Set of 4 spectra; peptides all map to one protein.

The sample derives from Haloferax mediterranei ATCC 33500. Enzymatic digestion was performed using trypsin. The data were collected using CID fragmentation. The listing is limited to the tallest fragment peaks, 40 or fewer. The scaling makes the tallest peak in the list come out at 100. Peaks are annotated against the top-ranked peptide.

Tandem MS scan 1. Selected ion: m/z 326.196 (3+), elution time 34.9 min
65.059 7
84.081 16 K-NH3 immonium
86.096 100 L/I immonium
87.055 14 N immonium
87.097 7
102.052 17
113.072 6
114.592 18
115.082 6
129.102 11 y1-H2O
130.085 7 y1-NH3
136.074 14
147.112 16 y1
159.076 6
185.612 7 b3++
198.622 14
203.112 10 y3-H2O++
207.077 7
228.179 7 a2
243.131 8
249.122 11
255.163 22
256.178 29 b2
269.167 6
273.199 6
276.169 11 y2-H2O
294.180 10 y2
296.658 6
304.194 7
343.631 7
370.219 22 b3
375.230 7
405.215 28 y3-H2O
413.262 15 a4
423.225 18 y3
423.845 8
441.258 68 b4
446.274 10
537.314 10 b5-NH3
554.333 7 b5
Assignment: RVNALEFK
Estimated confidence: high, 90%

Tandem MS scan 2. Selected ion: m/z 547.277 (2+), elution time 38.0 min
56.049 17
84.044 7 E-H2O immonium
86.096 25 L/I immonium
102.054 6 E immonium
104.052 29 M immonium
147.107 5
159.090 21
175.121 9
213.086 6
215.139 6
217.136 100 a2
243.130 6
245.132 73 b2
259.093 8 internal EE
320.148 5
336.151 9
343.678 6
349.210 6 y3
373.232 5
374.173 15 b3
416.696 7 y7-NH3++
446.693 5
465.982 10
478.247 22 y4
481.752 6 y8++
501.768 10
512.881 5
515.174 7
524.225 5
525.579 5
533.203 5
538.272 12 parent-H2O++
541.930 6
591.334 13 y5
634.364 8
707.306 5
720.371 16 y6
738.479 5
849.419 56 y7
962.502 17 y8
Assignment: MLEEIETTK
Estimated confidence: very high, 99%

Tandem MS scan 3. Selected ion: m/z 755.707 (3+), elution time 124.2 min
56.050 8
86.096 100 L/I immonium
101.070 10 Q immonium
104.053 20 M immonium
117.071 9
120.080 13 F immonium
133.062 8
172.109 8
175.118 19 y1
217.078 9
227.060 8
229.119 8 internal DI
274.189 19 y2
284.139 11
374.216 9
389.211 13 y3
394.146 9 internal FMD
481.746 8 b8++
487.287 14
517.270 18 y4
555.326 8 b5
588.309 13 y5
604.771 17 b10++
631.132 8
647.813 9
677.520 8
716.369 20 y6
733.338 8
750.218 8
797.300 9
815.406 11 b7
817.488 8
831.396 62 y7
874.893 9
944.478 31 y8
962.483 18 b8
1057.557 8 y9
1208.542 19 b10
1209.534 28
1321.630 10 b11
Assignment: RDGLIMEFMDILDQAQDVR
Estimated confidence: very high, 99%

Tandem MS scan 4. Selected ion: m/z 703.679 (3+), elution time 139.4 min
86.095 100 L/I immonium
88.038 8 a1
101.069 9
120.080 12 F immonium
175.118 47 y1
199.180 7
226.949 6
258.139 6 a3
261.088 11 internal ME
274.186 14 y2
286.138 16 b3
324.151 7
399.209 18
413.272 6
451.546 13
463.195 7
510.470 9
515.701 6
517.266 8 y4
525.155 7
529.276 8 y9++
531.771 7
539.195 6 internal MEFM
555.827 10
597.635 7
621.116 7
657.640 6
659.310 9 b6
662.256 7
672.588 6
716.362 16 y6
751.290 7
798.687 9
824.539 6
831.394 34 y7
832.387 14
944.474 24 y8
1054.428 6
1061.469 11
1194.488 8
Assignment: DGLIMEFMDILDQAQDVR
Estimated confidence: high, 90%

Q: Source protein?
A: A-type ATP synthase subunit D (atpD, I3R1D4).

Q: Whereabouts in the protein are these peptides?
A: RDGLIMEFMDILDQAQDVR (33-51), DGLIMEFMDILDQAQDVR (34-51), MLEEIETTK (155-163), RVNALEFK (165-172).

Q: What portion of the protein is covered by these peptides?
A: The sequence coverage is 36 of 228 residues, equal to 16%.